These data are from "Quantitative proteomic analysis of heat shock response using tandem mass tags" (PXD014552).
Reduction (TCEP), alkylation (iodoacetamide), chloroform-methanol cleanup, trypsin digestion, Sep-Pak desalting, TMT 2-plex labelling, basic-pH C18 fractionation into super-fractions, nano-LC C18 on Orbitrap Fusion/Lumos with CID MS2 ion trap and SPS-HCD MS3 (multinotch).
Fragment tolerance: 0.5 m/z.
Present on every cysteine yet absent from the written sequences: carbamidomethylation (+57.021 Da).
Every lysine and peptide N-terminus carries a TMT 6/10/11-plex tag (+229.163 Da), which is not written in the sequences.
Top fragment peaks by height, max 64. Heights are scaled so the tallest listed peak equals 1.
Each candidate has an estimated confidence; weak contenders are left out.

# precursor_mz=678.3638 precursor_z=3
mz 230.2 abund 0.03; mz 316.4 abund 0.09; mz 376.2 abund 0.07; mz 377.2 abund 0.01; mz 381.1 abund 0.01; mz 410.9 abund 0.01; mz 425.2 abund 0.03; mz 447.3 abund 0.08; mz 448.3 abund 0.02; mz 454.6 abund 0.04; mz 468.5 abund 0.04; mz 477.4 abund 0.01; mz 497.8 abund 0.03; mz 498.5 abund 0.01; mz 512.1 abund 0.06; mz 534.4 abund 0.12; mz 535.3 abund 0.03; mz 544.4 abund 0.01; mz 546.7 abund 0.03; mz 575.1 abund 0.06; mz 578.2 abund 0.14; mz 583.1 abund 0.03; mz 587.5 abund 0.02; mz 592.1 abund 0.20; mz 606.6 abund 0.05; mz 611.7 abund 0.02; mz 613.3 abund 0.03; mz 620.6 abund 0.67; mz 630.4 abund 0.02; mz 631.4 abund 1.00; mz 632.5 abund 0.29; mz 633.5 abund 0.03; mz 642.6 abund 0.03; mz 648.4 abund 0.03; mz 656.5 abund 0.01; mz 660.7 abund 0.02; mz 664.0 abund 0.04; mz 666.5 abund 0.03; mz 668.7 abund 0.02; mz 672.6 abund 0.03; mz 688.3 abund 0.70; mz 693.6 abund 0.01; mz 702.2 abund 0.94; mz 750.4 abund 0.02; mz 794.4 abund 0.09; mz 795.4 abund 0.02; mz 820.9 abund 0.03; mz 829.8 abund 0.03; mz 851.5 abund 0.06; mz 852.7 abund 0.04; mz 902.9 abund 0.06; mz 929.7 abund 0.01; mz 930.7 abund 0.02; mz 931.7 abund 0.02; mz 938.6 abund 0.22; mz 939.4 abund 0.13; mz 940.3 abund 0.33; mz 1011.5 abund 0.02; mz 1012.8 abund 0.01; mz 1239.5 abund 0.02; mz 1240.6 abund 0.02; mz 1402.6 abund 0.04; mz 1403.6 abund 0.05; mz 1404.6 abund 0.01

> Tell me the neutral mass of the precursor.
2032.070 Da [(m/z − 1.00728) × 3].

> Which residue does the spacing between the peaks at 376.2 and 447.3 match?
The spacing of 71.1 matches alanine (A), whose residue mass is 71.0.

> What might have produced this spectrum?
KTCSSCGYPSAK
Certainty: 99%

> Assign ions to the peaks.
631.4 [y4+] | 702.2 [b8++] | 688.3 [b2+] | 620.6 [b7++] | 632.5 [y4+ M+1] | 592.1 [b6++] | 534.4 [y3+] | 316.4 [y4++] | 794.4 [y5+ or b10++] | 447.3 [y2+] | 376.2 [y1+] | 851.5 [y6+] | 1403.6 [b8+ M+1] | 1402.6 [b8+] | 468.5 [b4++] | 852.7 [y6+ M+1] | 535.3 [y3+ M+1] | 613.3 [y4-H2O+] | 587.5 [b1+] | 1011.5 [y7+] | 448.3 [y2+ M+1] | 377.2 [y1+ M+1]

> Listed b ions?
b1, b2, b4, b6, b7 and b8.

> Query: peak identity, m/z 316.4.
That's y4++ at m/z 316.4, in other words the last 4 residues (PSAK), charge 2+.